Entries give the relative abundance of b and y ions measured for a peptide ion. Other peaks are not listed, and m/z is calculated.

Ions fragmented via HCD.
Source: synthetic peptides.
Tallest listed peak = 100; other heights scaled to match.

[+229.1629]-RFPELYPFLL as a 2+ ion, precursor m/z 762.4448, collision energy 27
132.102	1	y1
245.186	10	y2
386.271	2	b1
436.763	2	b5^2
489.307	25	y4
518.295	18	b6^2
533.340	2	b2
566.821	16	b7^2
640.355	51	b8^2
652.370	4	y5
696.898	100	b9^2
759.435	4	b4
872.519	5	b5
991.550	2	y8
1035.583	30	b6
1279.704	9	b8

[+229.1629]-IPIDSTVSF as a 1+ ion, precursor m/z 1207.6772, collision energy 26
343.254	94	b1
440.307	4	b2
553.391	21	b3
655.293	1	y6
668.418	100	b4
755.450	18	b5
856.498	44	b6
865.430	91	y8
955.566	80	b7
1042.598	39	b8

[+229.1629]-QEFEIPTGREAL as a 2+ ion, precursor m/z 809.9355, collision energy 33
358.229	50	b1
487.271	50	b2
634.340	20	b3
644.348	40	b9^2
708.870	20	b10^2
743.405	70	y7
744.388	40	b11^2
763.382	100	b4
856.489	40	y8
876.466	90	b5
985.531	10	y9
1132.600	30	y10
1261.642	20	y11

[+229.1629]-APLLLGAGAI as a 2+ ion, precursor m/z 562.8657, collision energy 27
132.102	42	y1
203.139	38	y2
260.160	25	y3
301.207	12	b1
331.198	8	y4
388.219	17	y5
501.303	4	y6
511.344	23	b3
624.428	100	b4
737.512	52	b5
794.534	27	b6
865.571	19	b7
922.592	10	b8
993.629	4	b9

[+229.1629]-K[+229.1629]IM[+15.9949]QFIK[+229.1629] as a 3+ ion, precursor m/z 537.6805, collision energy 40
294.218	61	b1^2
350.760	40	b2^2
376.276	100	y1
424.277	10	b3^2
489.360	58	y2
561.841	12	b5^2
587.428	27	b1
618.383	8	b6^2
636.428	53	y3
700.512	9	b2
764.487	26	y4

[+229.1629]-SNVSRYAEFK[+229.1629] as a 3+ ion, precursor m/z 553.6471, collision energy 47
317.202	28	b1
376.276	79	y1
387.227	18	b5^2
431.245	100	b2
468.759	4	b6^2
504.277	3	b7^2
521.798	2	y6^2
523.344	59	y2
530.314	62	b3
565.314	3	y7^2
568.799	12	b8^2
614.848	2	y8^2
617.346	25	b4
642.333	2	b9^2
652.387	27	y3
723.424	27	y4
886.487	13	y5

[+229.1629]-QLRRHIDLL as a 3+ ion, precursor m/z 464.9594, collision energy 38
132.102	100	y1
245.186	36	y2
314.211	9	b3^2
358.229	36	b1
392.261	91	b4^2
460.791	27	b5^2
461.783	18	y7^2
518.325	18	y8^2
574.846	73	b7^2
766.457	18	y6

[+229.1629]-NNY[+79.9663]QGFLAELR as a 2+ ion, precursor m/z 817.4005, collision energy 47
175.119	100	y1
288.203	82	y2
344.213	41	b1
417.246	6	y3
458.256	42	b2
488.283	11	y4
601.367	8	y5
701.286	14	b3
748.435	5	y6
805.457	10	y7
829.344	11	b4
886.366	31	b5
933.515	5	y8
1033.434	14	b6